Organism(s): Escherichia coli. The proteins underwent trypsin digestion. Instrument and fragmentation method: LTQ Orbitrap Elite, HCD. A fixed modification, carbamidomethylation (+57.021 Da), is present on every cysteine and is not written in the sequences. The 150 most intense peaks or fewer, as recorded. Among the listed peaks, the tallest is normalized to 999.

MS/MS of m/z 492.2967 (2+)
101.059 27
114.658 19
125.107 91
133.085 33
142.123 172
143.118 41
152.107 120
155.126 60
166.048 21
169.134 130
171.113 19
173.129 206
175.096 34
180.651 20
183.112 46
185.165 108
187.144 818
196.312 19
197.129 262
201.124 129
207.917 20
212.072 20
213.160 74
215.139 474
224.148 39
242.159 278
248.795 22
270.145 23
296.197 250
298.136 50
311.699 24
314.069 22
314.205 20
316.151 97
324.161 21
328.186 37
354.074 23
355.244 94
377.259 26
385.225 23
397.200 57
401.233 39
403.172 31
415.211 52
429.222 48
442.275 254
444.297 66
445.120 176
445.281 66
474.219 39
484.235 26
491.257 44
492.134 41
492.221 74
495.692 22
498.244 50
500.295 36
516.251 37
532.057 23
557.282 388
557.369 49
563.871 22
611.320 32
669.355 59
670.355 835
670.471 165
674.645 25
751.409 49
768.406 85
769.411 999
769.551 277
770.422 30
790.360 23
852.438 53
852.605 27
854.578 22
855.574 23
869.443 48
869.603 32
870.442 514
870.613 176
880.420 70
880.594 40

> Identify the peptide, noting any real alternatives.
LTVLDSLSK[+8.0142] 99%

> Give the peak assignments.
y1 = 155.126, y2 = 242.159, y3 = 355.244, y4 = 442.275, y7++ = 385.225, b2 = 215.139, b3 = 314.205, y2-H2O = 224.148, y5-H2O++ = 270.145, b2-H2O = 197.129, b3-H2O = 296.197, a2 = 187.144, int(LDS-H2O) = 298.136, int(LDS) = 316.151, int(VLD) = 328.186, int(VLDS) = 415.211

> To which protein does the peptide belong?
Phosphoglycerate kinase (pgk, Q8XD03), residues 198 to 206.